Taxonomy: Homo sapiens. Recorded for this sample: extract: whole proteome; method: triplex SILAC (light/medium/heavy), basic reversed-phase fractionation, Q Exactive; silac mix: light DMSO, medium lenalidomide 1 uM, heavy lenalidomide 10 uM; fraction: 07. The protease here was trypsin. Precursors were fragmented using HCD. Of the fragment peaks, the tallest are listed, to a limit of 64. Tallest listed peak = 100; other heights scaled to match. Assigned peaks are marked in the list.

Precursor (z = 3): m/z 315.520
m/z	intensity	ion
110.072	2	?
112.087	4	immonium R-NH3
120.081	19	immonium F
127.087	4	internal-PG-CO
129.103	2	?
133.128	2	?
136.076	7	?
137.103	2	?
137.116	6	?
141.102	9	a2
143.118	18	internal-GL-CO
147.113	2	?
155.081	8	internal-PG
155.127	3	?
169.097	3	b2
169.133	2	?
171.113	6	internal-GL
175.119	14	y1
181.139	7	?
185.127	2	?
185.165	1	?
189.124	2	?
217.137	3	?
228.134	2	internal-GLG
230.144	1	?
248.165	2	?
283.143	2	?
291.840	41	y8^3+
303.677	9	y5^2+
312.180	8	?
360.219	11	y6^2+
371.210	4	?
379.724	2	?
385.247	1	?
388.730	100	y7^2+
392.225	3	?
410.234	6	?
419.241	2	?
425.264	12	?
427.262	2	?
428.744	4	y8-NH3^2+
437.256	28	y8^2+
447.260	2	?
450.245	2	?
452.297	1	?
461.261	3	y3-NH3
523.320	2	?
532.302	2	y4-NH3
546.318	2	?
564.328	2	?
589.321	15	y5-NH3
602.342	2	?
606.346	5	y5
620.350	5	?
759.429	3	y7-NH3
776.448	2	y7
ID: APGLGAFRR [99%]
Mods: none
Chemical formula: C42H69N15O10
Calculated monoisotopic mass: 943.5352 Da
Backbone bonds with an ion: 5 of 8
Taxon: Homo sapiens
Order taken from the database: G5-R8